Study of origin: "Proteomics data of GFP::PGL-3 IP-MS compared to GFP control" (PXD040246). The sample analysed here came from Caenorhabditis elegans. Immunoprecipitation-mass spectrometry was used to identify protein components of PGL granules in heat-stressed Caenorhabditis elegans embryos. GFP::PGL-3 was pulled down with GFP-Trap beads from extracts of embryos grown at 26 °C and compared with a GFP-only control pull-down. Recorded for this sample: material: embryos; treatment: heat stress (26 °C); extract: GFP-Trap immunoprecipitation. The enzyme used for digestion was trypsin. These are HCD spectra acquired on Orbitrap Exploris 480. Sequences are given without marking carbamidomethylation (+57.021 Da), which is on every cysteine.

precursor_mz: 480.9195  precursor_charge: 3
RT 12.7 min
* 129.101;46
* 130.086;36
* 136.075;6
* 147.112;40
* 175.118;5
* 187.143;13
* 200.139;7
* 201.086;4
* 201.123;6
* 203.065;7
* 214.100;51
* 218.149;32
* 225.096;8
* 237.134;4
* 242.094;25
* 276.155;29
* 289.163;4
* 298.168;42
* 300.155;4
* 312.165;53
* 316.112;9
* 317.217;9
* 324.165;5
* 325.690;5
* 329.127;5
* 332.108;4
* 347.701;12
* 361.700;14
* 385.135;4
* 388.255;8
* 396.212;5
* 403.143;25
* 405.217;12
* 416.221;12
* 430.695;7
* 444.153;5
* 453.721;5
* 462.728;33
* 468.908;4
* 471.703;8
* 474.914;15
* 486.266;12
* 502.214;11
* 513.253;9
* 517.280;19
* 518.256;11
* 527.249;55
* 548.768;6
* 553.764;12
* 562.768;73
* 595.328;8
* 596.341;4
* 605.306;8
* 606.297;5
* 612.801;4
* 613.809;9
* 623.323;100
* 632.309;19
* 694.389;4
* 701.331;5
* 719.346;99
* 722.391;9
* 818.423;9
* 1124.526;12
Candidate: TIRDHVSDEAVAK
Probability: 99%
Modifications: none | Precursor mass error: -0.1 ppm | Intensity explained: 71% | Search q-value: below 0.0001 | Taxon: Caenorhabditis elegans | Measured neutral mass: 1439.737 Da
Assigned peaks: 147.112 -> y1, 218.149 -> y2, 317.217 -> y3, 388.255 -> y4, 719.346 -> y7, 818.423 -> y8, 613.809 -> y11(2+), 486.266 -> b4, 623.323 -> b5, 312.165 -> b5(2+), 722.391 -> b6, 361.700 -> b6(2+), 405.217 -> b7(2+), 462.728 -> b8(2+), 527.249 -> b9(2+), 1124.526 -> b10, 562.768 -> b10(2+), 129.101 -> y1-18, 130.086 -> y1-17, 200.139 -> y2-18, 201.123 -> y2-17, 606.297 -> b5-17, 396.212 -> b7-18(2+), 453.721 -> b8-18(2+), 553.764 -> b10-18(2+), 187.143 -> a2, 595.328 -> a5, 474.914 -> p-18(3+), 201.086 -> int. EA, 203.065 -> int. SD, 237.134 -> int. HV, 300.155 -> int. EAV, 316.112 -> int. DEA, 324.165 -> int. HVS, 332.108 -> int. SDE, 403.143 -> int. SDEA